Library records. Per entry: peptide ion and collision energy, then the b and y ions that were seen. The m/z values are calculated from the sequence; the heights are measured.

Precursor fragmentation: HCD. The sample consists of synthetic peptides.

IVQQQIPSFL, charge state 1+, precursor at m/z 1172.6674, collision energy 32
597.336 1000 b5
463.255 460 y4
341.218 430 b3
469.277 390 b4
710.420 330 b6
576.339 150 y5
213.160 110 b2
279.170 110 y2

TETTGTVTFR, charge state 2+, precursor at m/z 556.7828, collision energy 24
882.468 1000 y8
231.098 770 b2
680.373 400 y6
781.420 380 y7
332.145 150 b3
423.235 110 y3
441.738 110 y8(2+)
623.351 110 y5
522.303 100 y4
322.187 30 y2
175.119 20 y1
433.193 20 b4
506.259 20 y9(2+)
490.214 10 b5
591.262 10 b6
1011.511 10 y9

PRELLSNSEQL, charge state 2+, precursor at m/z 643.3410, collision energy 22
577.794 1000 b10(2+)
1026.521 580 b9
696.404 560 b6
513.764 390 b9(2+)
260.160 230 y2
897.479 230 b8
590.278 200 y5
1154.580 80 b10
389.203 70 y3
449.243 40 b8(2+)
132.102 30 y1

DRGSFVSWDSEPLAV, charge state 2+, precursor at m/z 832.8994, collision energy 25
1266.539 1000 b11
399.260 800 y4
774.360 350 b14(2+)
682.299 330 b12(2+)
662.326 300 b6
738.841 200 b13(2+)
935.437 160 b8
1050.464 150 b9
189.123 130 y2
749.358 110 b7
633.773 90 b11(2+)
1476.675 90 b13
1137.496 70 b10
730.362 60 y7
563.257 50 b5
1003.473 40 y9
416.189 30 b4
525.736 30 b9(2+)
528.303 30 y5
569.252 30 b10(2+)
118.086 20 y1
916.441 20 y8
615.335 10 y6
1547.713 10 b14

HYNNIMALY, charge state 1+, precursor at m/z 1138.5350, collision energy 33
642.299 1000 b5
301.130 770 b2
529.215 670 b4
844.377 610 b7
773.340 530 b6
957.461 430 b8
415.172 210 b3